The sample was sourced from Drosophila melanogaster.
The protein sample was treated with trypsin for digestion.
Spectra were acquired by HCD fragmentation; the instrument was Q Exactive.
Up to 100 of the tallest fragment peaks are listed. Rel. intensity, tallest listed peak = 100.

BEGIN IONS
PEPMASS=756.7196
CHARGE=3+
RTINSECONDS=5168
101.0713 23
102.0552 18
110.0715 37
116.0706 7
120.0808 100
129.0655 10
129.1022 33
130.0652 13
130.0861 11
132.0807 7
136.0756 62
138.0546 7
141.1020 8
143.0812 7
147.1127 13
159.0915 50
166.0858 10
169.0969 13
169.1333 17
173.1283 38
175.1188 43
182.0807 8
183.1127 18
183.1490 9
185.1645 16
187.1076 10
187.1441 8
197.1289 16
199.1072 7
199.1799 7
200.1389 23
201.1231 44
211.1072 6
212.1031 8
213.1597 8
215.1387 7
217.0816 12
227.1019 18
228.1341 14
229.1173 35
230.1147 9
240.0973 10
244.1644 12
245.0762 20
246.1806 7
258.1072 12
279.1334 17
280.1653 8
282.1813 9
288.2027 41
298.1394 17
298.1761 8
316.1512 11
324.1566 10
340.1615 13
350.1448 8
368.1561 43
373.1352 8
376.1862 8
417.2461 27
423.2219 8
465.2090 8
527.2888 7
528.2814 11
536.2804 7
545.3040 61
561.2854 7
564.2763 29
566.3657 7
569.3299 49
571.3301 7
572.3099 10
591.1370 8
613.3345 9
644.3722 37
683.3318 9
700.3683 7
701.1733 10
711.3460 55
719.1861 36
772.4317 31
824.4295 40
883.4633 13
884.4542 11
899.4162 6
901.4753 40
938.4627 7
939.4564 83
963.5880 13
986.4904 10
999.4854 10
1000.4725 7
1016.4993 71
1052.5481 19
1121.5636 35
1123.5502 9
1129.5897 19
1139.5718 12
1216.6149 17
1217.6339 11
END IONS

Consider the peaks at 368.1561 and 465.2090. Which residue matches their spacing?
gap=97.0529; residue=proline (P); residue mass=97.0528

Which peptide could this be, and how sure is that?
- [Acetyl]-TSHPVFIDLSLDEQVQELR - 99%

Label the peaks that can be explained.
120.0808 imm(F) | 939.4564 b8 | 1016.4993 y8 | 545.3040 y4 | 711.3460 b6 | 201.1231 int LS | 175.1188 y1 | 368.1561 b3 | 288.2027 y2 | 824.4295 b7 | 901.4753 y7 | 173.1283 int LS-CO | 644.3722 y5 | 110.0715 imm(H) | 1121.5636 b10-H2O | 229.1173 int ID | 772.4317 y6 | 564.2763 b5 | 417.2461 y3 | 200.1389 int QV-CO | 101.0713 imm(Q) | 245.0762 int DE | 1129.5897 y9 | 1052.5481 b9 | 102.0552 imm(E) | 183.1127 int LS-H2O | 1216.6149 y10 | 169.1333 int PV-CO | 298.1394 int DLS-H2O | 197.1289 int PV | 228.1341 int QV | 340.1615 a3 | 883.4633 y7-H2O | 1139.5718 b10 | 258.1072 int EQ | 217.0816 int DE-CO | 316.1512 int DLS | 528.2814 y4-NH3 | 884.4542 y7-NH3 | 572.3099 int PVFID | 240.0973 int EQ-H2O | 230.1147 int EQ-CO | 376.1862 int FID | 350.1448 b3-H2O | 373.1352 int DEQ | 465.2090 b4 | 116.0706 a1 | 527.2888 y4-H2O | 561.2854 b10-H2O++ | 536.2804 a5

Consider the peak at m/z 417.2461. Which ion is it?
m/z 417.2461 is labelled y3, which refers to the last 3 residues (ELR), charge 1+.